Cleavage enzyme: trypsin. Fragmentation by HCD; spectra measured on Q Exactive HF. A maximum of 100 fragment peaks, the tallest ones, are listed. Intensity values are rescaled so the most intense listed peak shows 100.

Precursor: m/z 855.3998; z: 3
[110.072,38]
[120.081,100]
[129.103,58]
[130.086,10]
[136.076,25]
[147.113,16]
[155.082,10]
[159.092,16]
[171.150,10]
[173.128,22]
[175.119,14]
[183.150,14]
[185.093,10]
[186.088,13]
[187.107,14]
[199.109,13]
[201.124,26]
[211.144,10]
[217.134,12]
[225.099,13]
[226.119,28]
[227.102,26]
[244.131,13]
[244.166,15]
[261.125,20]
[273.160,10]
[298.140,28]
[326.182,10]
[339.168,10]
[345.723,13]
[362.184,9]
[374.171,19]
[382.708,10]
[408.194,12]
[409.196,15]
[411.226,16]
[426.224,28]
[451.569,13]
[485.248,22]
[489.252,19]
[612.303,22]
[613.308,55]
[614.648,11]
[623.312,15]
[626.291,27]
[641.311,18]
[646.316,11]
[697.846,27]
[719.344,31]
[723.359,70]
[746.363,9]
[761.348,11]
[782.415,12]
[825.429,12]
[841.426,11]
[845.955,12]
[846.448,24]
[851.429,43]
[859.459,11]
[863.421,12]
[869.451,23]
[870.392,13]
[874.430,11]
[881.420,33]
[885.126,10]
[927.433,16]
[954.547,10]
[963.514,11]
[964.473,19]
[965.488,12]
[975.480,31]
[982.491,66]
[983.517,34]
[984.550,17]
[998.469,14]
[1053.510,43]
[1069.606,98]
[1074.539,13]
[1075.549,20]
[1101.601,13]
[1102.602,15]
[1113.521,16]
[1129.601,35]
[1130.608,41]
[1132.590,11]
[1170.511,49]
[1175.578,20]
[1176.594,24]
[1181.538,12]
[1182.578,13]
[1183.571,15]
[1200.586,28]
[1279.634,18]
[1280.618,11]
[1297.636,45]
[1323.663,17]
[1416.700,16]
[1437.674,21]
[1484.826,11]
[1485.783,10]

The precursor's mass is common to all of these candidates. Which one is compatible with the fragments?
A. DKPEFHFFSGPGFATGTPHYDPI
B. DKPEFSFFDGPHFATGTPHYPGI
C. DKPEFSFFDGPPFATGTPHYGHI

C

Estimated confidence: 99%
Fragment assignments:
- y3, 326.182
- y4, 489.252
- y6, 723.359
- y6 2+, 362.184
- y8, 881.420
- y9, 982.491
- y10, 1053.510
- y11, 1200.586
- y12, 1297.636
- y13 2+, 697.846
- b2, 244.131
- b8, 998.469
- b10, 1170.511
- y8-H2O, 863.421
- y9-H2O, 964.473
- y11-H2O, 1182.578
- y12-H2O, 1279.634
- b2-H2O, 226.119
- b2-NH3, 227.102
- PEF internal, 374.171
- imm H, 110.072
- imm F, 120.081
- imm Y, 136.076
- y11-H2O iso1, 1183.571